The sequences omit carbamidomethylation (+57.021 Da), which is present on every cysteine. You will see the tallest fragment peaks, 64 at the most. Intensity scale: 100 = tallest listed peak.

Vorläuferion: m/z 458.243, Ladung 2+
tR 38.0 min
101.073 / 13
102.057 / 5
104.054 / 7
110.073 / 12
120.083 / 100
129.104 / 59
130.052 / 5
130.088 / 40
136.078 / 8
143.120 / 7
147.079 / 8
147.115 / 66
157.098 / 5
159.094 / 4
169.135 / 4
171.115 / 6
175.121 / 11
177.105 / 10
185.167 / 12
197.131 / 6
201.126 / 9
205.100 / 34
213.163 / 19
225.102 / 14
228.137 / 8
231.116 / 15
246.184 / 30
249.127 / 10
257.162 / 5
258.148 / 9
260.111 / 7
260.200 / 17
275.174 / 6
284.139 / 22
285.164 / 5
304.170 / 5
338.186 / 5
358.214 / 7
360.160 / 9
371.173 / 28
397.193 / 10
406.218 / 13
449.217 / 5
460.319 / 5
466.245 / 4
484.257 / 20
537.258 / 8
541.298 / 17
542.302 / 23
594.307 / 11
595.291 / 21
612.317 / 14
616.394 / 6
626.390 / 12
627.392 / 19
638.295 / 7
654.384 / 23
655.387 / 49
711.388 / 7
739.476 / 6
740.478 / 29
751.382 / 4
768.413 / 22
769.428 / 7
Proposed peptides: {"FGVQISHQ": "99%"}
PTMs: none
Chemical formula: C41H62N12O12
Calculated monoisotopic mass: 914.4610 Da
Bond coverage: 7 of 7
Protein: Homoserine kinase (thrB, A0AAW9K879)
Precursor neutral mass: 914.471 Da
Order not fixed by the main ion series: none
Ions assigned:
Imm-Q 101.073
Imm-H 110.073
Imm-F 120.083
y_1-NH3 130.052
y_1 147.079
a_2 177.105
b_2 205.100
y_2 284.139
b_3 304.170
int ISH 338.186
y_3 371.173
y_4-H2O 466.245
y_4 484.257
y_5-H2O 594.307
y_5-NH3 595.291
y_5 612.317
y_6 711.388
y_7-NH3 751.382
y_7 768.413

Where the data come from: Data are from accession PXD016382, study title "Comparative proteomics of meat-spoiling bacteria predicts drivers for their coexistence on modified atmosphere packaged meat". The sample: material: bacterial cells; medium: meat simulation medium; time: exponential growth phase. The digest was prepared with trypsin. Mass spectrometer Q Exactive HF-X, fragmentation HCD.